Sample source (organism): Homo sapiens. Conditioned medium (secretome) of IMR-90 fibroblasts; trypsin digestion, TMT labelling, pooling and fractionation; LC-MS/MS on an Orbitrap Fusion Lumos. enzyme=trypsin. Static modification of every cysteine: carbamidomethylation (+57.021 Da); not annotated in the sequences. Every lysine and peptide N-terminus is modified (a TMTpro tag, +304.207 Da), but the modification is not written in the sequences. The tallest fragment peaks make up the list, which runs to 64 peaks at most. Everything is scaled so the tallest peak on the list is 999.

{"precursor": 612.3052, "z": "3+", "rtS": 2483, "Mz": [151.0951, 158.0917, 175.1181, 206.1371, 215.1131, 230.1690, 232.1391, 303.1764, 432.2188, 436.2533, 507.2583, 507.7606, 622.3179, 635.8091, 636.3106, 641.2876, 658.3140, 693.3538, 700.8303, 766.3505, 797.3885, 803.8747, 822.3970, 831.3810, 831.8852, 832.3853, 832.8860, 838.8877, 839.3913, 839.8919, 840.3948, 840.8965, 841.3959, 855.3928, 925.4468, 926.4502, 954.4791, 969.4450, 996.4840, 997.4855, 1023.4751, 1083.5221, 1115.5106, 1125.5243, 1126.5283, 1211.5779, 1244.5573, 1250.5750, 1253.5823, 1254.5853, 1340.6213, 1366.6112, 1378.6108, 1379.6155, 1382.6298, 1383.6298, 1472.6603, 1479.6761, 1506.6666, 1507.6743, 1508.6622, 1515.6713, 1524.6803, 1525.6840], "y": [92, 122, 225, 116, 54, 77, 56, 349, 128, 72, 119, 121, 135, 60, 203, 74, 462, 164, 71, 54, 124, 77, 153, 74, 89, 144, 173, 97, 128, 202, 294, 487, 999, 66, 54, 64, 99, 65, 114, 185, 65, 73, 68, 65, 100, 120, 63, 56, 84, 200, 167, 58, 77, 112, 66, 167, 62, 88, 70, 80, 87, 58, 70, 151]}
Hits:
#1 MEGAEAQRPEEAGR, 99%
Chemical formula: C68[13C]7H124N22[15N]2O27S
Error: -1.4 ppm
Share of listed intensity explained: 32%
Cleavages seen: 10 of 13
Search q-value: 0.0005
Protein match: Pentraxin-related protein PTX3 (PTX3, P26022)
Protein positions: 134-147
Protein's organism: Homo sapiens
Neutral mass: 1833.894 Da
Order not shown by the fragments: A6-R8, P9-E10
Identified fragments:
658.3140	y6
303.1764	y3
175.1181	y1
693.3538	b4
822.3970	b5
622.3179	b3
432.2188	y4
797.3885	y7-NH3
158.0917	y1-NH3
507.7606	y9²⁺ isotope
507.2583	y9²⁺
996.4840	y9-NH3
1253.5823	y12-NH3
641.2876	y6-NH3
436.2533	b1
1382.6298	y13-NH3
1125.5243	y10-NH3
635.8091	y12²⁺
232.1391	y2
215.1131	y2-NH3
925.4468	y8-NH3